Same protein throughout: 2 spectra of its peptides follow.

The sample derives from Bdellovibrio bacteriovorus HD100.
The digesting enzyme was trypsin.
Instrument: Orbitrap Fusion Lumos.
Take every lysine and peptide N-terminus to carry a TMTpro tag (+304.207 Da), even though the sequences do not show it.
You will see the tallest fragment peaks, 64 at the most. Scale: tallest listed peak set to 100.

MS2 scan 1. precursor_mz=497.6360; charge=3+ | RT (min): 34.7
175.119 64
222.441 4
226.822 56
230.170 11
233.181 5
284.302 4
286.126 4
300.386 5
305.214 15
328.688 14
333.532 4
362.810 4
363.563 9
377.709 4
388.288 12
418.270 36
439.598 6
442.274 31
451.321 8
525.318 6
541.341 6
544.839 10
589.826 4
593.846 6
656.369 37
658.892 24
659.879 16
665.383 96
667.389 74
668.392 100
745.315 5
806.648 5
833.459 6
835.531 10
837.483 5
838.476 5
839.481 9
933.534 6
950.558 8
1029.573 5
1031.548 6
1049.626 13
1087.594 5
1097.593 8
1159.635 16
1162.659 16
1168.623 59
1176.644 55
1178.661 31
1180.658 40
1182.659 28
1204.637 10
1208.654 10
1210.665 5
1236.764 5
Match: HVDKIDR - 0.99
Peak identities:
175.119 64 y1
222.441 4 n/a
226.822 56 n/a
230.170 11 n/a
233.181 5 n/a
284.302 4 n/a
286.126 4 n/a
300.386 5 n/a
305.214 15 tag ion
328.688 14 b3^2+
333.532 4 n/a
362.810 4 n/a
363.563 9 n/a
377.709 4 n/a
388.288 12 n/a
418.270 36 y4^2+
439.598 6 n/a
442.274 31 b1
451.321 8 n/a
525.318 6 y6^2+
541.341 6 b2
544.839 10 b4^2+
589.826 4 n/a
593.846 6 n/a
656.369 37 b3
658.892 24 b6^2+
659.879 16 n/a
665.383 96 n/a
667.389 74 n/a
668.392 100 n/a
745.315 5 n/a
806.648 5 n/a
833.459 6 n/a
835.531 10 y4
837.483 5 n/a
838.476 5 n/a
839.481 9 n/a
933.534 6 y5-NH3
950.558 8 y5
1029.573 5 n/a
1031.548 6 n/a
1049.626 13 y6
1087.594 5 n/a
1097.593 8 n/a
1159.635 16 n/a
1162.659 16 n/a
1168.623 59 n/a
1176.644 55 n/a
1178.661 31 n/a
1180.658 40 n/a
1182.659 28 n/a
1204.637 10 n/a
1208.654 10 n/a
1210.665 5 n/a
1236.764 5 n/a

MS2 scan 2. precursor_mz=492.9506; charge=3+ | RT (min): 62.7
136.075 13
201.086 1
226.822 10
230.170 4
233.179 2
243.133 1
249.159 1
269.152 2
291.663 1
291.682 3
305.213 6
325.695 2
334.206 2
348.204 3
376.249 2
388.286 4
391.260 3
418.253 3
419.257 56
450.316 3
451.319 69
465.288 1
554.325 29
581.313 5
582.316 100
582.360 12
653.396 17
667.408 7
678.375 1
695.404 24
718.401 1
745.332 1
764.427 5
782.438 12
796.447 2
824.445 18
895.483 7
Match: NYIEAMK - 0.99
Peak identities:
136.075 13 Imm-Y
201.086 1 int EA
226.822 10 n/a
230.170 4 n/a
233.179 2 n/a
243.133 1 int IE
249.159 1 n/a
269.152 2 n/a
291.663 1 n/a
291.682 3 y2^2+
305.213 6 tag ion
325.695 2 n/a
334.206 2 n/a
348.204 3 n/a
376.249 2 n/a
388.286 4 n/a
391.260 3 a1
418.253 3 n/a
419.257 56 b1
450.316 3 n/a
451.319 69 y1
465.288 1 n/a
554.325 29 a2
581.313 5 n/a
582.316 100 b2
582.360 12 y2
653.396 17 y3
667.408 7 a3
678.375 1 b3-NH3
695.404 24 b3
718.401 1 n/a
745.332 1 n/a
764.427 5 y4-H2O
782.438 12 y4
796.447 2 a4
824.445 18 b4
895.483 7 b5

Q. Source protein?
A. Probable O-linked GlcNAc transferase (Bd3840, Q6MGT2).

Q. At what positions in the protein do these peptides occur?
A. HVDKIDR (166-172), NYIEAMK (359-365).

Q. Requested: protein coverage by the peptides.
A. The peptides include 14 of the 443 residues of the protein (3%).